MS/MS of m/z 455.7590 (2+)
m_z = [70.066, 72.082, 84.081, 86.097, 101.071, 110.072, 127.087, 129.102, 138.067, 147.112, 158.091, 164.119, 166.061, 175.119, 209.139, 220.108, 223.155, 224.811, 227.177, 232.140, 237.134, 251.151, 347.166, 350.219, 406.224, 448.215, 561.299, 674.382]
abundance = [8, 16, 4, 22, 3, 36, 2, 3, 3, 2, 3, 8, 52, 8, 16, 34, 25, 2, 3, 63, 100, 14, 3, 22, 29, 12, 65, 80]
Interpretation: VHILTDGR
Match confidence: 99%
Alternative assignments: none close
Modified residues: none
Chemical formula: C39H67N13O12
Theoretical neutral mass: 909.5032 Da
Precursor mass error: +0.3 ppm
Observed mass: 909.503 Da
Peak assignments:
m/z 237.134: b2
m/z 674.382: y6
m/z 561.299: y5
m/z 232.140: y2
m/z 110.072: immonium H
m/z 406.224: y7(2+)
m/z 223.155: internal HI-28
m/z 350.219: b3
m/z 86.097: immonium L/I
m/z 72.082: immonium V
m/z 209.139: a2
m/z 251.151: internal HI
m/z 448.215: y4
m/z 175.119: y1
m/z 158.091: y1-17
m/z 227.177: internal IL
m/z 347.166: y3

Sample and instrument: Organism: Chlamydomonas reinhardtii. Sample details: material: soluble secretome of mating gametes; extract: SDS-PAGE gel slice, tryptic digest. Digestion enzyme: trypsin. Mass spectrometer: Orbitrap Fusion.